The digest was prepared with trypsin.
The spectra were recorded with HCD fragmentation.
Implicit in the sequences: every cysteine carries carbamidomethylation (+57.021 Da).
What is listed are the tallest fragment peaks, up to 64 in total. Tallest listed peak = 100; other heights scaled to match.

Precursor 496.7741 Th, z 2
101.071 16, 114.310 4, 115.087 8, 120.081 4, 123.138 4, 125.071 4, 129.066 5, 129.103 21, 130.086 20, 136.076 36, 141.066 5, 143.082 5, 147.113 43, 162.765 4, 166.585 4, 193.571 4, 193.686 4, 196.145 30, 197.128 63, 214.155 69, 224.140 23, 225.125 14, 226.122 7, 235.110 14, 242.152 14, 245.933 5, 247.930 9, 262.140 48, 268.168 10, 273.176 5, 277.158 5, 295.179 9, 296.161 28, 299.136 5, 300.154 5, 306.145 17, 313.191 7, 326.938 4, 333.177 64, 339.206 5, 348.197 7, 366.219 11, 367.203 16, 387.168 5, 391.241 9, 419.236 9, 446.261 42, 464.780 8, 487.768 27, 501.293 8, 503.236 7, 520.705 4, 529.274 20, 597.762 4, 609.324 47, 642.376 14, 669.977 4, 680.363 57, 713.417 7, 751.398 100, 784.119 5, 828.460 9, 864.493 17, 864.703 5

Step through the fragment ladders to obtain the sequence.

The precursor ion (m/z 496.7741, charge 2+) has a neutral mass of 991.534 Da.

We read the y series from the C-terminus, starting from water plus a proton (19.018):
y1 147.113: +128.095 = K
y2 262.140: +115.027 = D
y3 333.177: +71.037 = A
y4 446.261: +113.084 = L/I
y5 609.324: +163.063 = Y
y6 680.363: +71.039 = A
y7 751.398: +71.035 = A
Step from the last y ion to MH+: 241.14 = a gap that could be L/I + Q

b series, read from the N-terminus, starting from a proton (1.007):
b2 242.152: +241.145 = a gap that could be L/I + Q
b3 313.191: +71.039 = A

What the steps support is [241.145 Da]AAYLADK; they leave the rest open. L = Leu or Ile.

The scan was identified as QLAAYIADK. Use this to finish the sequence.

QL accounts for the 241.145 gap (calc. 241.143).
Peptide mass: 991.534 Da (calculated).

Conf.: 0.99
Fragment annotation: y7 751.398 | a2 214.155 | y3 333.177 | y6 680.363 | y2 262.140 | y5 609.324 | y1 147.113 | y4 446.261 | imm(Y) 136.076 | b3-NH3 296.161 | precursor-H2O++ 487.768 | b2-H2O 224.140 | y1-H2O 129.103 | y1-NH3 130.086 | b5-H2O 529.274 | int AAY 306.145 | a1 101.071 | b2 242.152 | b2-NH3 225.125 | b3-H2O 295.179 | int AA-CO 115.087 | b3 313.191 | int AA 143.082 | int IAD 300.154